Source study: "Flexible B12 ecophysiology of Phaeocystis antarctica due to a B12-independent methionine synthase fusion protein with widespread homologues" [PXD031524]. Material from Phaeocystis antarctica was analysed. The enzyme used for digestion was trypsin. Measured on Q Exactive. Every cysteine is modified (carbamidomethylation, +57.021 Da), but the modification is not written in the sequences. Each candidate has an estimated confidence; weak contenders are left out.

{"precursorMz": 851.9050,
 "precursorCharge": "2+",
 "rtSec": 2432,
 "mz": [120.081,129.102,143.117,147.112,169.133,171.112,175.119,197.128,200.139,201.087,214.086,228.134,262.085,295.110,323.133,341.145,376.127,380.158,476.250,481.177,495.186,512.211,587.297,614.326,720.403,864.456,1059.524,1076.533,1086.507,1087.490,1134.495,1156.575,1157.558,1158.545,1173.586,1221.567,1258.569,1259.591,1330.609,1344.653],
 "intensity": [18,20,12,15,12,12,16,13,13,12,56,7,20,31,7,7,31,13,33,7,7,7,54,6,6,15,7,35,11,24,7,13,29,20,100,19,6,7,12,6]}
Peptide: EAGTGNPPDGSFQNLAK (prob. 0.90)
Mods: none
Formula: C72H111N21O27
Calculated monoisotopic mass: 1701.7958 Da
Error: -0.2 ppm
What each peak is:
y11: 1173.59
y11++: 587.30
y10: 1076.53
y1-H2O: 129.10
imm F: 120.08
y1: 147.11
y8: 864.46
y2-H2O: 200.14
b2: 201.09
b6-H2O: 512.21
b4-H2O: 341.15
y13: 1344.65
y6: 720.40